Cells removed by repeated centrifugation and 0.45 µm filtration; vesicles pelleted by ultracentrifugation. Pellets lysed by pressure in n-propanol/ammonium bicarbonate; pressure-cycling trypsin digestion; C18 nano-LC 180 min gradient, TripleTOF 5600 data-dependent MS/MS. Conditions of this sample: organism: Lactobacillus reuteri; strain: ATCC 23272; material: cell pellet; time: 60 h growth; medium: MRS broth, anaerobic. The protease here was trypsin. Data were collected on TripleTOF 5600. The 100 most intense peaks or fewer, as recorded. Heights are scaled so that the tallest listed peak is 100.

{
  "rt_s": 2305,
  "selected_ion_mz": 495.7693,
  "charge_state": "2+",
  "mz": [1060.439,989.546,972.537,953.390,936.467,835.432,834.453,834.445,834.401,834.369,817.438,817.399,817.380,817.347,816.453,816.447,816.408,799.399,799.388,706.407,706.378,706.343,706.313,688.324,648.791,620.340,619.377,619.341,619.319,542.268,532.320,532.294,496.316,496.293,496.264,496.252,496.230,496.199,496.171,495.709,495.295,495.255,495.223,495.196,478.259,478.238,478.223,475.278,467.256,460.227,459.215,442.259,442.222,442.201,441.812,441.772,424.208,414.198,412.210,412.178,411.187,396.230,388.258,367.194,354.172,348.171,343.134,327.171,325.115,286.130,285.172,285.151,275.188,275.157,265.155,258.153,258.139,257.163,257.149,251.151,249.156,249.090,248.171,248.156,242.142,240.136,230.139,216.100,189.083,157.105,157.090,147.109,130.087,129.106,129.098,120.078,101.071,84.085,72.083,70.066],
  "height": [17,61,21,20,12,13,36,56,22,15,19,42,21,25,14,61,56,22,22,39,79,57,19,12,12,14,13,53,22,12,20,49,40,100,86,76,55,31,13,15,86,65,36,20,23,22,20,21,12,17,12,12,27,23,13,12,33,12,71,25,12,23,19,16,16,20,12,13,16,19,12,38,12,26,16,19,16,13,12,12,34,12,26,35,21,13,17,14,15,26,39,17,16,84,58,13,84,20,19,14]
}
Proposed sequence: GVQSSGSLQK
Match probability: 0.99
Mods: none
Calculated mass: 989.5142 Da
Error: +10.0 ppm
From protein: Segregation and condensation protein B (scpB, A5VJJ6)
Taxon: Limosilactobacillus reuteri
Fragment assignments: [(72.083, "imm. V"), (101.071, "imm. Q"), (129.098, "y1-H2O+"), (129.106, "a2+"), (130.087, "y1-NH3+"), (147.109, "y1+"), (157.090, "b2+"), (257.163, "a3+"), (258.139, "y2-NH3+"), (285.151, "b3+"), (354.172, "b4-H2O+"), (388.258, "y3+"), (442.201, "b5-NH3+"), (459.215, "b5+"), (467.256, "y9++"), (475.278, "y4+"), (532.320, "y5+"), (619.341, "y6+"), (620.340, "y6+ iso1"), (706.378, "y7+"), (816.408, "y8-H2O+"), (817.399, "y8-NH3+"), (834.445, "y8+")]